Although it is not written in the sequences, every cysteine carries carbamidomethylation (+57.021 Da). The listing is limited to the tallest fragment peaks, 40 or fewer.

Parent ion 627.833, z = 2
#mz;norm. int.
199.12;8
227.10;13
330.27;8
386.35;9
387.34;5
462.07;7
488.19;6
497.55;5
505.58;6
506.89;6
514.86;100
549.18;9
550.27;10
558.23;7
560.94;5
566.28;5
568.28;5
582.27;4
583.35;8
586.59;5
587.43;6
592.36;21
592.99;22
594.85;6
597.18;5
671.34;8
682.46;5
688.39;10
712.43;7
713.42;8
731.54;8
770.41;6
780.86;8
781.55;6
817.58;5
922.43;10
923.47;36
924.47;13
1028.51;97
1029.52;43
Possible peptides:
1. PEPNETVLVEK - very strong, 99%
PTMs: none
Formula: C55H91N13O20
Share of listed intensity explained: 56%
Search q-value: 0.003
Measured neutral mass: 1253.651 Da
Order not fixed by the main ion series: P1-E2, P3-N4, L8-K11
Peak labels: 514.86: y9^2, 1028.51: y9, 1029.52: y9 iso1, 227.10: b2, 550.27: b5-NH3, 688.39: y6, 549.18: b5-H2O, 671.34: y6-NH3, 199.12: a2, 587.43: y5, 488.19: y4, 817.58: y7

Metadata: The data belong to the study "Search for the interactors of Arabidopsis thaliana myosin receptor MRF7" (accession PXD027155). Sample origin: Arabidopsis thaliana. Sample conditions: strain: Col-0; material: whole seedlings; genotype: overexpression of GFP-ΔMRF7 (lacking DUF593); treatment: GFP-Trap pull-down; time: 2 weeks; medium: half-strength MS agar; extract: GFP-Trap co-immunoprecipitate, in-gel trypsin digest. Digested with trypsin. Instrument: LTQ Orbitrap Velos; fragmentation: CID. Fragment tolerance: 0.5 m/z.